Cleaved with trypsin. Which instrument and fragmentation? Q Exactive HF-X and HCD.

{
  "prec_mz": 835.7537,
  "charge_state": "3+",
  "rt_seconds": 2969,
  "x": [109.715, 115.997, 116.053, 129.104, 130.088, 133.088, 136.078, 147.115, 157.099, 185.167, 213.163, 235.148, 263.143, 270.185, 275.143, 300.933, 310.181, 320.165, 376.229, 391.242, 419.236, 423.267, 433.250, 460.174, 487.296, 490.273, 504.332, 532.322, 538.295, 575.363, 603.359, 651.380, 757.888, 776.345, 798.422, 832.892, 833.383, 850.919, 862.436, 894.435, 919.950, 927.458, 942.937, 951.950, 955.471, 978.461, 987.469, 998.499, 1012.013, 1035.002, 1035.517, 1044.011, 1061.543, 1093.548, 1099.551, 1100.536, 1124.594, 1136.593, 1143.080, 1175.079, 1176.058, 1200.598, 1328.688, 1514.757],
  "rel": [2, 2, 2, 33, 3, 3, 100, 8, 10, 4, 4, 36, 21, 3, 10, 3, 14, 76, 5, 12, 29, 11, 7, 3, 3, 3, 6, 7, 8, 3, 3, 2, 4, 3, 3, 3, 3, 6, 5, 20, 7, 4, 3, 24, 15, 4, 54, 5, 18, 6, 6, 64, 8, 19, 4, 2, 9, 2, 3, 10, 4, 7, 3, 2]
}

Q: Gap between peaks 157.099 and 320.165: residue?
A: A gap of 163.066 fits tyrosine (Y), residue mass 163.063.

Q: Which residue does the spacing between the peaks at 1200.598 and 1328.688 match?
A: Measured gap 128.090 versus residue mass 128.095: a match to lysine (K).

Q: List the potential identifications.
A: GVYVLADSGEGEKTTAEM(+15.99)IDLYK
Match confidence: 99%

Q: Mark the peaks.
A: 147.115 is y1, 310.181 is y2, 423.267 is y3, 538.295 is y4, 651.380 is y5, 798.422 is y6, 927.458 is y7, 998.499 is y8, 1099.551 is y9, 1200.598 is y10, 1328.688 is y11, 1514.757 is y13, 757.888 is y13^2, 850.919 is y15^2, 894.435 is y16^2, 951.950 is y17^2, 987.469 is y18^2, 1044.011 is y19^2, 1093.548 is y20^2, 1175.079 is y21^2, 157.099 is b2, 320.165 is b3, 419.236 is b4, 532.322 is b5, 603.359 is b6, 862.436 is b9, 130.088 is y1-17, 1136.593 is y10-64, 919.950 is y17-64^2, 942.937 is y17-18^2, 955.471 is y18-64^2, 978.461 is y18-18^2, 1012.013 is y19-64^2, 1035.002 is y19-18^2, 1061.543 is y20-64^2, 1143.080 is y21-64^2, 129.104 is a2, 391.242 is a4, 575.363 is a6, 185.167 is internal VL-28, 213.163 is internal VL, 235.148 is internal VY-28, 263.143 is internal VY, 376.229 is internal YVL, 136.078 is imm(Y)

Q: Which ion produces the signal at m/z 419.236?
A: Ion: b4. m/z: 419.236. Corresponds to the first 4 residues (GVYV), charge 1+.

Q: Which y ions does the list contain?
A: y1, y2, y3, y4, y5, y6, y7, y8, y9, y10, y11, y13, y15, y16, y17, y18, y19, y20 and y21.